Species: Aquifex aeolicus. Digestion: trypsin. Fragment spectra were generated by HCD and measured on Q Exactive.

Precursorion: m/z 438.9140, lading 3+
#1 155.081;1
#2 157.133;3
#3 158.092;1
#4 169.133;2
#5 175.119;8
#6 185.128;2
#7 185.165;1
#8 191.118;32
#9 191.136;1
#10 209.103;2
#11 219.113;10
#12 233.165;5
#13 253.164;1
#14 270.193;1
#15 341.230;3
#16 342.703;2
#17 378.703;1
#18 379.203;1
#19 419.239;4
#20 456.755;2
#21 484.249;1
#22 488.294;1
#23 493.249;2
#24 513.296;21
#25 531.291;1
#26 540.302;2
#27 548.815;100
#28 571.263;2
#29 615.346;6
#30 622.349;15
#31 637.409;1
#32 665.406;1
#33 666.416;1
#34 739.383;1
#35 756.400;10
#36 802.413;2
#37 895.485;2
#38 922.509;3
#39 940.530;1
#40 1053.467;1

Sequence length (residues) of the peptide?
It contains 11 residues.

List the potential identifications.
- AFALRPQVQER | high

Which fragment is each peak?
{"157.133": "int AL-28", "158.092": "y1-17", "175.119": "y1", "185.128": "int AL", "191.118": "a2", "219.113": "b2", "270.193": "int LR", "341.230": "int ALR", "378.703": "y6(2+)", "456.755": "y7(2+)", "488.294": "int FALR", "513.296": "y8(2+)", "531.291": "y4", "540.302": "y9-17(2+)", "548.815": "y9(2+)", "622.349": "y10(2+)", "756.400": "y6"}

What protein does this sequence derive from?
GTP cyclohydrolase 1 (folE, O66603), residues 107 to 117.

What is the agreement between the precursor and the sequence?
The m/z calculates to 438.9141, so the error is -0.2 ppm.

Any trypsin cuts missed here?
No.

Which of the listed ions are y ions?
y1, y4, y6, y7, y8, y9 and y10.